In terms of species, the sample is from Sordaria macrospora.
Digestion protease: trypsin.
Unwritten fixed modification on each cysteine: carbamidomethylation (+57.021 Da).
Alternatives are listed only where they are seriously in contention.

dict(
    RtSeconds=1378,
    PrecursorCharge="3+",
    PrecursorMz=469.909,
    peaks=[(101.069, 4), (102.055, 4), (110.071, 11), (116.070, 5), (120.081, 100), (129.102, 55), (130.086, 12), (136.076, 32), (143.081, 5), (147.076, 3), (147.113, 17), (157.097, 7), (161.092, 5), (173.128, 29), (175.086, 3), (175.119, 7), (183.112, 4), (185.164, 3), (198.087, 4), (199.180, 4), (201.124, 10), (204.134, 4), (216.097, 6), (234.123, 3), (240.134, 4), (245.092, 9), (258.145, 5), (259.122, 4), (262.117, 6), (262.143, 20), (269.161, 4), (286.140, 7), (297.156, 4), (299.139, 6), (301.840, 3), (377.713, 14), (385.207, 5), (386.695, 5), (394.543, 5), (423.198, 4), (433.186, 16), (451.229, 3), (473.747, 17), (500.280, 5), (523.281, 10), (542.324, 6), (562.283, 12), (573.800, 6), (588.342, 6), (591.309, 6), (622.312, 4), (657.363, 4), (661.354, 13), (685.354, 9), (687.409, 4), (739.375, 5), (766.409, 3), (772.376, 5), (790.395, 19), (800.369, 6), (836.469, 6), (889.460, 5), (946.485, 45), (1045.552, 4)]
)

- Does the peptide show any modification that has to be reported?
  No reportable modification.

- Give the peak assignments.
  m/z 147.113: y1 +K
m/z 262.143: y2 +D
m/z 562.283: y5 +KGD
m/z 661.354: y6 +V
m/z 790.395: y7 +E
m/z 889.460: y8 +V
m/z 946.485: y9 +G
m/z 473.747: y9(2+)
m/z 1045.552: y10 +V
m/z 523.281: y10(2+)
m/z 262.117: b2 +FN
m/z 573.800: b11(2+)
m/z 129.102: y1-18
m/z 130.086: y1-17
m/z 386.695: y7-18(2+)
m/z 245.092: b2-17
m/z 234.123: a2
m/z 157.097: internal VG
m/z 173.128: internal TV-28
m/z 183.112: internal TV-18
m/z 198.087: internal NT-18
m/z 201.124: internal TV
m/z 216.097: internal NT
m/z 240.134: internal TVG-18
m/z 258.145: internal TVG
m/z 286.140: internal GVE
m/z 385.207: internal VGVE
m/z 102.055: immonium E
m/z 120.081: immonium F

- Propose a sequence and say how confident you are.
  FNTVGVEVKGDDK
Match probability: 99%

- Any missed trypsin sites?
  The sequence shows 1: after K9.

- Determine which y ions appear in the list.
  y1, y2, y5, y6, y7, y8, y9 and y10.

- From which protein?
  Thioredoxin reductase (SMACR_01623, A0A8S9A557), residues 207 to 219.

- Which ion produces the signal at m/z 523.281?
  What appears at m/z 523.281 is y10(2+), namely the last 10 residues (VGVEVKGDDK), charge 2+.